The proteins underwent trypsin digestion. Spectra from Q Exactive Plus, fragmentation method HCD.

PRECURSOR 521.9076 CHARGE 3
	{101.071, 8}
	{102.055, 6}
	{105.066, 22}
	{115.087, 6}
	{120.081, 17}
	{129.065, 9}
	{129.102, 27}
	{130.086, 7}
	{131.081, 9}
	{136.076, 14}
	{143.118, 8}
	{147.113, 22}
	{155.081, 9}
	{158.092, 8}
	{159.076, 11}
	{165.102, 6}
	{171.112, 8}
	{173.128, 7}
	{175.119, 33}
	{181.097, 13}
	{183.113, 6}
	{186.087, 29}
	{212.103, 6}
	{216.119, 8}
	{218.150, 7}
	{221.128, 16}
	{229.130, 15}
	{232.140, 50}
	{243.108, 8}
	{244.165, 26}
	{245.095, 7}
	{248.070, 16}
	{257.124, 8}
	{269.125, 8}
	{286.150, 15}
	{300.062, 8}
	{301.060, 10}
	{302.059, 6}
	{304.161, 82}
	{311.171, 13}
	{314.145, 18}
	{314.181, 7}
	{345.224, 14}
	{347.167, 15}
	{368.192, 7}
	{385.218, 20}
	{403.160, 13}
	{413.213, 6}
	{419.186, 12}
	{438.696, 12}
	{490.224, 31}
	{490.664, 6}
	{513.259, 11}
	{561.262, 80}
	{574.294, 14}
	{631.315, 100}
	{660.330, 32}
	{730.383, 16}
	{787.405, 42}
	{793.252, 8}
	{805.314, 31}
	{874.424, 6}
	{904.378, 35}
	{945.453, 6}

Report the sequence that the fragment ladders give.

With m/z 521.9076 and charge 3+, the precursor has a neutral mass of 1562.701 Da.

y series, reading in from the C-terminus, initial value water plus a proton (19.018):
y1 175.119: +156.101 = R
y2 304.161: +129.042 = E
y3 419.186: +115.025 = D
y4 490.224: +71.038 = A
y5 561.262: +71.038 = A
y6 660.330: +99.068 = V
y8 874.424: +214.094 = a gap that fits D + V (order open)
y9 945.453: +71.029 = A
Last y ion to MH+: 618.26 = a gap of unknown composition

We read the b series from the N-terminus, starting from a proton (1.007):
b2 248.070: +247.063 = a gap that fits C(+57.02) + S (order open)
b? 805.314: +557.244 = a gap of unknown composition
b? 904.378: +99.064 = V

Across the two ladders, b 248.070 to the complement of y 945.453: 371.19 = a gap of unknown composition
Across the two ladders, b 805.314 to the complement of y 874.424: 115.02 = D

Reading, N- to C-terminus: (247.063 Da)(371.19 Da)ADVVAADER (unresolved stretches are given as masses).

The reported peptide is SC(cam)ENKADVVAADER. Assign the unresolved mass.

247.063 = SC(cam) (calculated 247.063)
371.19 = ENK (calculated 371.180)
The whole peptide comes to 1562.699 Da, against 1562.701 measured.

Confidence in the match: very high
Matched peaks: 175.119 = y1, 304.161 = y2, 419.186 = y3, 490.224 = y4, 561.262 = y5, 660.330 = y6, 874.424 = y8, 945.453 = y9, 248.070 = b2, 805.314 = b7, 403.160 = b7^2, 904.378 = b8, 158.092 = y1-17, 286.150 = y2-18, 314.181 = internal NKA, 102.055 = immonium E
Looks chimeric with: AGGAGVGGGDGLR, charge 2, m/z 522.27; its peaks: 129.065 = b2, 186.087 = b3, 257.124 = b4, 314.145 = b5, 345.224 = y3, 413.213 = b6, 574.294 = y6, 631.315 = y7, 730.383 = y8, 787.405 = y9